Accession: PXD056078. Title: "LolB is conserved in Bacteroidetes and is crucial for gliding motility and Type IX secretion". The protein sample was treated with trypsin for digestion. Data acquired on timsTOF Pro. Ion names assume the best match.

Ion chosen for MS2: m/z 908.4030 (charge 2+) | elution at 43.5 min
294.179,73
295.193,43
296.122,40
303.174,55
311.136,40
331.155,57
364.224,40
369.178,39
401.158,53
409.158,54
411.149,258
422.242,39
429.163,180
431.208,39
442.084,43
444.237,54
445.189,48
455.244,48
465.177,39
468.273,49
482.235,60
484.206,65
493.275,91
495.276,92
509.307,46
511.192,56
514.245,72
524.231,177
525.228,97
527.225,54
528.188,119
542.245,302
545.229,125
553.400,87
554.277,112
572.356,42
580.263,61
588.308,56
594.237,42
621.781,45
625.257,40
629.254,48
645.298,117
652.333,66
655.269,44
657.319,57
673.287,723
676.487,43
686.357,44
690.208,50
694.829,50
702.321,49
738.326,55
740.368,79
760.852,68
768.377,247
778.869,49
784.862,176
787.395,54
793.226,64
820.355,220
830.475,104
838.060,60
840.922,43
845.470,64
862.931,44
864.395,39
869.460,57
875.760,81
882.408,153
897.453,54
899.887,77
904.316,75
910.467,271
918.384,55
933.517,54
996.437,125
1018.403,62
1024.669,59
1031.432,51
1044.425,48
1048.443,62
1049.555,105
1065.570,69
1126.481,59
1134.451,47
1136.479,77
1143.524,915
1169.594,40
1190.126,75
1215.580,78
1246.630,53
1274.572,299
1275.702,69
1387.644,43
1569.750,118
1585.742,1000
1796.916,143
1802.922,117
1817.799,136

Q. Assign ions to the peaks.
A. 294.179 -> y2; 422.242 -> y3; 493.275 -> y4; 768.377 -> y7; 882.408 -> y8; 996.437 -> y9; 1143.524 -> y10; 1274.572 -> y11; 1387.644 -> y12; 1585.742 -> y14; 429.163 -> b4; 542.245 -> b5; 673.287 -> b6; 820.355 -> b7; 1048.443 -> b9; 864.395 -> y8-H2O; 1126.481 -> y10-NH3; 784.862 -> y14-NH3++; 411.149 -> b4-H2O; 524.231 -> b5-H2O; 655.269 -> b6-H2O; 1031.432 -> b9-NH3; 899.887 -> p-NH3++

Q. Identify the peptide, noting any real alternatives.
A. DDPTLMFNNSGMAQFK 99%